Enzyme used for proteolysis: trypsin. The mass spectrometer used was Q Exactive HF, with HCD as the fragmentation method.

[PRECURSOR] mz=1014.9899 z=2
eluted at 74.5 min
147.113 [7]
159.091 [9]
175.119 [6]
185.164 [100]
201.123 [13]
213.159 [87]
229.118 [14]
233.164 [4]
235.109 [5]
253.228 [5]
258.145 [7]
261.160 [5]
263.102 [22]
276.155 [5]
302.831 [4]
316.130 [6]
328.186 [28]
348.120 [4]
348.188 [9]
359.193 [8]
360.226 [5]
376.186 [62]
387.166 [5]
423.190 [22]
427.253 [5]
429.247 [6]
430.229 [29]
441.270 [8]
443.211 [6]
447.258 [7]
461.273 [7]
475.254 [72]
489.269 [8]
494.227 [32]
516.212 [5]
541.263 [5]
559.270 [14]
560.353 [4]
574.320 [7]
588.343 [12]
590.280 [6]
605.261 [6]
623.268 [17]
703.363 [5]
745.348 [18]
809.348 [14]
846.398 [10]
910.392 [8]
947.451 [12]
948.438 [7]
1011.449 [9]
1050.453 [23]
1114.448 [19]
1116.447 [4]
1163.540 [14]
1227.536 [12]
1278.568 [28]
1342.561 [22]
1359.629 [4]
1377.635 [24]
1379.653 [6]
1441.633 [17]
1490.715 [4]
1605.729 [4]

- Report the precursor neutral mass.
  In daltons, 2027.965, from (m/z − 1.00728) × 2.

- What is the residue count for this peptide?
  The peptide has 17 residues.

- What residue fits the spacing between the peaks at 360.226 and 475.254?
  The gap is 115.028, which matches aspartate (D), residue mass 115.027.

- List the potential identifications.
  VIFDIVDLCTTWEAM[Oxidation]EK (99%)

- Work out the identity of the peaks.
  147.113 [y1], 276.155 [y2], 423.190 [y3], 494.227 [y4], 623.268 [y5], 809.348 [y6], 910.392 [y7], 1011.449 [y8], 1114.448 [y9], 1227.536 [y10], 1342.561 [y11], 1441.633 [y12], 213.159 [b2], 360.226 [b3], 475.254 [b4], 588.343 [b5], 258.145 [y2-H2O], 359.193 [y3-CH4SO], 430.229 [y4-CH4SO], 559.270 [y5-CH4SO], 605.261 [y5-H2O], 745.348 [y6-CH4SO], 846.398 [y7-CH4SO], 947.451 [y8-CH4SO], 1050.453 [y9-CH4SO], 1163.540 [y10-CH4SO], 1278.568 [y11-CH4SO], 1377.635 [y12-CH4SO], 1490.715 [y13-CH4SO], 185.164 [a2], 447.258 [a4], 201.123 [internal-DI-CO], 229.118 [internal-DI], 233.164 [internal-IF-CO], 235.109 [internal-FD-CO], 261.160 [internal-IF], 263.102 [internal-FD], 316.130 [internal-WE], 328.186 [internal-DIV], 348.120 [internal-EAM[Oxidation]], 376.186 [internal-IFD], 387.166 [internal-WEA], 441.270 [internal-IVDL], 443.211 [internal-DIVD], 489.269 [internal-IFDI], 159.091 [Imm-W]

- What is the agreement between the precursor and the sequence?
  The theoretical m/z is 1014.9865, which gives an error of +3.4 ppm.

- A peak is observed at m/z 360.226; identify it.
  m/z 360.226 is b3: the first 3 residues (VIF), charge 1+.

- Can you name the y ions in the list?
  y1, y2, y3, y4, y5, y6, y7, y8, y9, y10, y11 and y12.